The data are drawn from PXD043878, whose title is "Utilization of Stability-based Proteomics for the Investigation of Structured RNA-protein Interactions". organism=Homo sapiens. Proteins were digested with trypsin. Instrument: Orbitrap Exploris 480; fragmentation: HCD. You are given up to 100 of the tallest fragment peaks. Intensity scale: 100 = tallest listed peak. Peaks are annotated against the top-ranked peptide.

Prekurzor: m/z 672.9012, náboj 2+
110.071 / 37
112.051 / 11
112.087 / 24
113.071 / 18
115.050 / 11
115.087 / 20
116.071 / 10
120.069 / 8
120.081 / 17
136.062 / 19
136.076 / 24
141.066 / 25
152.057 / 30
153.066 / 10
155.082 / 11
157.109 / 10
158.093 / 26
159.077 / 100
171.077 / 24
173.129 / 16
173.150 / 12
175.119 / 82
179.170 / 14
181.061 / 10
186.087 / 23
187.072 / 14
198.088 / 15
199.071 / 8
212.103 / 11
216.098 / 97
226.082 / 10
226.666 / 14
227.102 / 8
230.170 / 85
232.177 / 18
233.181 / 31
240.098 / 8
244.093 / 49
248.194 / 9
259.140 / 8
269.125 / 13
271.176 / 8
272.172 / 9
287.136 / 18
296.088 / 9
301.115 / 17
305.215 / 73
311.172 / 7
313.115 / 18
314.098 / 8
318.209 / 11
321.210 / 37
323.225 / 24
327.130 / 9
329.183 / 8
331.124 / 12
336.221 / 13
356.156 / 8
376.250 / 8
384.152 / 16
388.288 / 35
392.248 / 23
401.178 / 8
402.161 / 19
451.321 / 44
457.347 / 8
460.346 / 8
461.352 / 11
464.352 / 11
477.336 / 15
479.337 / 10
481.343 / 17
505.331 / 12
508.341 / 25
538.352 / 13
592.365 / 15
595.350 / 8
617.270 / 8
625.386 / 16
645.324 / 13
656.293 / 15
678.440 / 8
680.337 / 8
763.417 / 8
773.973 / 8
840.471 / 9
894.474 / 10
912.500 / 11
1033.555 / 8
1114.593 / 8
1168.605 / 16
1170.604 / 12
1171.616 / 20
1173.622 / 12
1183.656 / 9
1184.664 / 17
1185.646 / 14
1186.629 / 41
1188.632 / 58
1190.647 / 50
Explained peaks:
intact tag: 305.215
b1: 392.248
y1: 451.321
a2: 477.336
b2: 505.331
y2: 538.352
b3: 592.365
y3: 625.386
y5: 840.471
Candidate peptides: {"(tmtpro)-SLSQSSK(tmtpro)": "90%"}
Modified residues: a TMTpro tag on the N-terminus and a TMTpro tag on K7; Explained intensity: 11%; Cleavages seen: 6 of 6; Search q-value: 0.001; Protein's organism: Homo sapiens; Precursor neutral mass: 1343.788 Da; Order not shown by the fragments: none